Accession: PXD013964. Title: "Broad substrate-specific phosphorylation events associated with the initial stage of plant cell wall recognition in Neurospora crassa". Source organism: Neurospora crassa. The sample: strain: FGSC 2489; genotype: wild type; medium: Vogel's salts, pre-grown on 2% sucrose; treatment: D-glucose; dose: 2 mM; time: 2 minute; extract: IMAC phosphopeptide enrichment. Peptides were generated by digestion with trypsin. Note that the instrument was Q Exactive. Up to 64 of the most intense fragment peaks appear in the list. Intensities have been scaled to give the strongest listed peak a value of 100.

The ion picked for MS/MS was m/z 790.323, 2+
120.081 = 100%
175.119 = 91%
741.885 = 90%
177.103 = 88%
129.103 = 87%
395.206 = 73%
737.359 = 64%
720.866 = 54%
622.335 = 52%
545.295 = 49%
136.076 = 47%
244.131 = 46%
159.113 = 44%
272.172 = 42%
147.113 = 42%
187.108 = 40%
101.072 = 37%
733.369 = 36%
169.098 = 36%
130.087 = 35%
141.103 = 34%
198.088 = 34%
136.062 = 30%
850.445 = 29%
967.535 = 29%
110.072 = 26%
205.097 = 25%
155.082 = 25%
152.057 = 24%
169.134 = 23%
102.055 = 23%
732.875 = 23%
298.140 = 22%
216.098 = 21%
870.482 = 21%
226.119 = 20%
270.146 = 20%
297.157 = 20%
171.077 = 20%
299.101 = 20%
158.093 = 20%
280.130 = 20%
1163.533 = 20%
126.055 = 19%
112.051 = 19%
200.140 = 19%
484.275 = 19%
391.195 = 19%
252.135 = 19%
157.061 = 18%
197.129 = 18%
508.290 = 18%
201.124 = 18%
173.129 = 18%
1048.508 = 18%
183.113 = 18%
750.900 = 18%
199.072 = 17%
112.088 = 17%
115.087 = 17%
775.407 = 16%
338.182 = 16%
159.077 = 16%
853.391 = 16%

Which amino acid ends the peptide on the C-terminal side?
Arginine (R).

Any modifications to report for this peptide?
Yes, record phosphorylation on S5.

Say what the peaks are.
| m/z | ion |
|---|---|
| 175.119 | y1 +R |
| 338.182 | y2 +Y |
| 395.206 | y3 +G |
| 508.290 | y4 +I |
| 622.335 | y5 +N |
| 737.359 | y6 +D |
| 850.445 | y7 +I |
| 205.097 | b2 +GF |
| 158.093 | y1-NH3 |
| 1048.508 | y9-H3PO4 |
| 1163.533 | y10-H3PO4 |
| 177.103 | a2 |
| 102.055 | immonium E |
| 112.088 | immonium R-NH3 |
| 120.081 | immonium F |
| 136.076 | immonium Y |

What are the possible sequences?
#1 GFNDS[Phospho]EIDNIGYR (prob. 0.99)

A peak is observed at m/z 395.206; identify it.
m/z 395.206 is assigned as y3, that is, the last 3 residues (GYR), charge 1+.

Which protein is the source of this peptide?
GTPase-activating protein gyp3 (NCU04514, Q7RY49), residues 513 to 525.